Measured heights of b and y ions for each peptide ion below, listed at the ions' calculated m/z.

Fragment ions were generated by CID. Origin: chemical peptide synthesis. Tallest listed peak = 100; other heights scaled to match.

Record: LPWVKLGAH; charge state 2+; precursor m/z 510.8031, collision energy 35
156.077 14 "y1"
211.144 5 "b2"
227.114 3 "y2"
284.135 9 "y3"
312.695 1 "y6++"
397.223 17 "b3"
405.735 32 "y7++"
433.268 3 "b8++"
454.261 100 "y8++"
496.292 7 "b4"
525.314 10 "y5"
624.387 14 "b5"
737.471 3 "b6"
794.492 1 "b7"
810.462 18 "y7"
865.529 18 "b8"
907.515 2 "y8"

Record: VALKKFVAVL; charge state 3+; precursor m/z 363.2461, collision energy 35
132.102 15 "y1"
171.113 11 "b2"
284.197 4 "b3"
393.765 10 "b7++"
429.284 4 "b8++"
459.313 15 "y8++"
478.818 100 "b9++"
494.831 13 "y9++"
687.455 1 "b6"
786.524 20 "b7"
857.561 2 "b8"

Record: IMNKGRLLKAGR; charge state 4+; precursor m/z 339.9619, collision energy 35
152.092 2 "y3++"
232.140 2 "y2"
245.132 1 "b2"
303.178 4 "y3"
352.223 2 "b9+++"
371.572 43 "y10+++"
415.252 100 "y11+++"
435.785 7 "y8++"
499.833 5 "y9++"
527.831 3 "b9++"
556.854 2 "y10++"

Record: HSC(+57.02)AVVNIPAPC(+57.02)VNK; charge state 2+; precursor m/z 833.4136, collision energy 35
261.156 2 "y2"
360.224 2 "y3"
385.129 2 "b3"
456.166 5 "b4"
489.745 2 "b9++"
520.255 3 "y4"
525.263 2 "b10++"
555.234 17 "b5"
556.300 2 "y10++"
617.308 38 "y5"
654.303 17 "b6"
688.345 4 "y6"
703.339 2 "b13++"
760.361 2 "b14++"
764.884 3 "y14++"
768.346 20 "b7"
785.397 100 "y7"
881.430 67 "b8"
898.482 12 "y8"
978.483 3 "b9"
1012.524 27 "y9"
1049.520 28 "b10"
1111.593 35 "y10"
1210.661 9 "y11"
1281.698 11 "y12"
1306.603 2 "b12"
1405.672 5 "b13"
1441.729 18 "y13"
1519.714 2 "b14"
1528.761 5 "y14"